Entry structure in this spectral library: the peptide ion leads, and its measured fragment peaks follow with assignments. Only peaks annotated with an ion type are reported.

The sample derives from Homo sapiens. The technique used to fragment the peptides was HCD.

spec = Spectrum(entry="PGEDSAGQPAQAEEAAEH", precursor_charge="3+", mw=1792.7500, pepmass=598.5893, peak_mz=[742.2989, 756.3140, 156.0765, 526.7341, 399.1499, 297.1550, 867.3475, 685.2785, 557.2228, 1052.4655, 884.3709, 556.2365, 284.1229, 169.0967, 724.2835, 427.1926, 285.1194, 141.1022, 539.2078, 433.6839, 356.1546, 910.3934, 110.0713, 725.2779, 955.4104, 186.0871, 486.1801, 518.2209, 267.1081, 866.3635, 201.0870, 468.1727, 129.0655, 155.0812, 614.2401, 667.2709, 173.0920, 538.2247, 312.1185, 401.1664, 497.2369, 381.1381, 897.3868, 330.1296, 596.2308, 241.0822, 368.1917, 893.3615, 259.0939, 529.2267], relInt=[100, 56, 49, 45, 45, 35, 30, 28, 23, 22, 22, 21, 21, 20, 19, 19, 18, 17, 17, 17, 16, 16, 14, 14, 13, 13, 13, 13, 12, 10, 10, 10, 9, 9, 9, 8, 8, 7, 7, 4, 4, 3, 3, 3, 3, 3, 3, 3, 2, 2], ion=["b8", "y7", "y1", "y10 2+", "b4", "int. QPA", "y8-NH3", "y6", "b6", "y10", "y8", "y5", "b3", "int. PA", "b8-H2O", "y4", "y2", "int. PA-CO", "b6-H2O", "y8-H2O 2+", "y3", "b10", "H immonium", "b8-NH3", "y9", "int. GQ", "b5", "y10-NH3 2+", "y2-H2O", "y8-H2O", "int. AE", "b5-H2O", "int. AG", "b2", "b7", "y6-H2O", "int. AE-CO", "y5-H2O", "int. AEE-H2O", "int. AEEA", "int. PAQAE", "b4-H2O", "precursor 2+", "int. AEE", "b7-H2O", "int. EE-H2O", "int. PAQA", "b10-NH3", "int. EE", "a6"])
Assignment confidence: 99%

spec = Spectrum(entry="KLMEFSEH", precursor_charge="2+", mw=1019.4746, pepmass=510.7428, peak_mz=[156.0764, 110.0714, 779.3010, 519.2185, 892.3840, 372.1504, 267.1080, 261.0897, 224.1752, 285.1188, 648.2603, 630.2503, 225.1591, 242.1852, 408.1582, 355.2155, 502.2250, 346.1401, 354.1393, 761.2898, 217.1365, 374.1732, 865.4095, 501.2086, 364.1498, 199.0708, 245.1304, 120.0807, 373.2281, 214.1907, 484.2595, 233.0945, 345.2299, 217.0812, 837.4183, 874.3804, 521.2439], relInt=[100, 40, 36, 22, 20, 19, 15, 12, 11, 11, 10, 10, 9, 7, 6, 6, 6, 5, 5, 5, 5, 5, 5, 4, 4, 3, 3, 3, 3, 3, 2, 2, 2, 2, 2, 2, 1], ion=["y1", "H immonium", "y6", "y4", "y7", "y3", "y2-H2O", "int. ME", "b2-H2O", "y2", "y5", "y5-H2O", "b2-NH3", "b2", "int. MEF", "b3-H2O", "precursor-NH3 2+", "int. EFS-H2O", "y3-H2O", "y6-H2O", "int. LM-CO", "int. LME", "b7", "y4-H2O", "int. EFS", "int. SE-H2O", "int. LM", "F immonium", "b3", "a2", "b4-H2O", "int. ME-CO", "a3", "int. SE", "a7", "y7-H2O", "int. LMEF"])
Assignment confidence: 99%